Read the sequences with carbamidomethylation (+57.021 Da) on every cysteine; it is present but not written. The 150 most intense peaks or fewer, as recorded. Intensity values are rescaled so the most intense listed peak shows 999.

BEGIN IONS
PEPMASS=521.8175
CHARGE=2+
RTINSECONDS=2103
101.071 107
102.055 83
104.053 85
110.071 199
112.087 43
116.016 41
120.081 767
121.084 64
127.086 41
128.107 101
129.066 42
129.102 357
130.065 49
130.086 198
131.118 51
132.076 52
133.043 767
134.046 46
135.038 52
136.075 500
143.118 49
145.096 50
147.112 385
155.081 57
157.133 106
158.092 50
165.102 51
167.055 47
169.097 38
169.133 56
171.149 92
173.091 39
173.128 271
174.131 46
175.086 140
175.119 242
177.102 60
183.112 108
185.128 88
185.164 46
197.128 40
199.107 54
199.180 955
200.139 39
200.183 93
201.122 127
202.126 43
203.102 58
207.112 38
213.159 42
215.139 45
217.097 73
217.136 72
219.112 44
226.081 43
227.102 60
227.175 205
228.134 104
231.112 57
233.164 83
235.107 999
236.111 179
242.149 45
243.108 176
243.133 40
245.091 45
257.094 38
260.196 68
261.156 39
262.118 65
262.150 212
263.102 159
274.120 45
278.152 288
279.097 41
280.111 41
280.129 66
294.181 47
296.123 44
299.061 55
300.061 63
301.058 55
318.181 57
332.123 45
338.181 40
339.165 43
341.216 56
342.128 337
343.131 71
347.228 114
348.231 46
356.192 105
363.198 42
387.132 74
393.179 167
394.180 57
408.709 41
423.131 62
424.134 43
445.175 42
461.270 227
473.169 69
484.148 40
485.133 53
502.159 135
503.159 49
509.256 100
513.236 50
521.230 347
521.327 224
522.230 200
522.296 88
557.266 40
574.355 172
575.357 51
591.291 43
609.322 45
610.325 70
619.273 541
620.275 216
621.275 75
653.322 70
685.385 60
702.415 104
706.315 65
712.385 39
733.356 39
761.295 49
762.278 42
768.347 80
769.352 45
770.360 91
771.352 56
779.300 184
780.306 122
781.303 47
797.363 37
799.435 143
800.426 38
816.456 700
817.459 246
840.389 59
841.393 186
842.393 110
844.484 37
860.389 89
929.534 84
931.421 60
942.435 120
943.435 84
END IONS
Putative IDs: {"LINQINSLK": "99%"}
Elemental formula: C46H83N13O14
Calculated monoisotopic mass: 1041.6182 Da
Intensity explained: 25%
Protein match: CAP-Gly domain-containing linker protein 1-like (LOC116296118, A0A6P8I5A1)
Observed mass: 1041.620 Da
Stretches of unproven order: none
What each peak is:
  147.112 y_1
  260.196 y_2
  347.228 y_3
  461.270 y_4
  574.355 y_5
  702.415 y_6
  816.456 y_7
  929.534 y_8
  227.175 b_2
  341.216 b_3
  129.102 y_1-H2O
  130.086 y_1-NH3
  685.385 y_6-NH3
  799.435 y_7-NH3
  199.180 a_2
  356.192 INQ internal
  101.071 Q immonium
  200.183 a_2 isotope
  348.231 y_3 isotope
  575.357 y_5 isotope
  817.459 y_7 isotope

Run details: Organism: Actinia fragacea. Experimental condition: material: nematocysts; extract: SDT buffer protein extract, trypsin digest. Proteins were cut into peptides with trypsin. MS used: Q Exactive HF.